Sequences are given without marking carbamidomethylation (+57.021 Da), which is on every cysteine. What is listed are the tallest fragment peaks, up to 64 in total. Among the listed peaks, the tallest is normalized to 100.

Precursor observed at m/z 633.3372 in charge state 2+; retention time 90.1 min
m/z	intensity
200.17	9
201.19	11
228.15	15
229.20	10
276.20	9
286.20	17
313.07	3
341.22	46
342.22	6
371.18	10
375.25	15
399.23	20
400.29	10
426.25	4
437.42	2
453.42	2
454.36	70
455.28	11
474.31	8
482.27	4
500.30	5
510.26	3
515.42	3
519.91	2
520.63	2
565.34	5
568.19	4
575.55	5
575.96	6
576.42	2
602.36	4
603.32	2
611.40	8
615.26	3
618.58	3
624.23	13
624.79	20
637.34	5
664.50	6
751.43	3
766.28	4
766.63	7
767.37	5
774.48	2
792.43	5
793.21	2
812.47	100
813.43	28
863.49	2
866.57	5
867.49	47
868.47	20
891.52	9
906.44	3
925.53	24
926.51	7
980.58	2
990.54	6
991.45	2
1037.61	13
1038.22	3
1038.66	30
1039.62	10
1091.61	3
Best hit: DLGLTEYVVTR
Confidence in the match: very high, 99%
Elemental formula: C56H92N14O19 | Calculated mass: 1264.6663 Da | Precursor error: -5.1 ppm | Intensity explained: 35% | Cleavages seen: 10 of 10 | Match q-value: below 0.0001 | Precursor neutral mass: 1264.660 Da | Order not shown by the fragments: none
Fragment annotation: 276.20 -> y2, 375.25 -> y3, 474.31 -> y4, 637.34 -> y5, 867.49 -> y7, 980.58 -> y8, 1037.61 -> y9, 575.96 -> y10^2, 229.20 -> b2, 286.20 -> b3, 399.23 -> b4, 500.30 -> b5, 792.43 -> b7, 891.52 -> b8, 990.54 -> b9, 1091.61 -> b10, 482.27 -> b5-18, 611.40 -> b6-18, 774.48 -> b7-18, 201.19 -> a2, 371.18 -> a4, 863.49 -> a8, 624.23 -> precursor-18^2, 868.47 -> y7 iso1, 991.45 -> b9 iso1

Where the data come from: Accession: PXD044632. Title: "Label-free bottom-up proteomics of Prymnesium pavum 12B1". The analysed material came from Prymnesium parvum. Experimental condition: strain: 12B1; material: lyophilized cell pellet; extract: tryptic peptides (urea/SDS lysate). Proteins were proteolysed with trypsin. Instrument: Orbitrap Fusion, CID. MS2 resolution: low (0.5 m/z tolerance).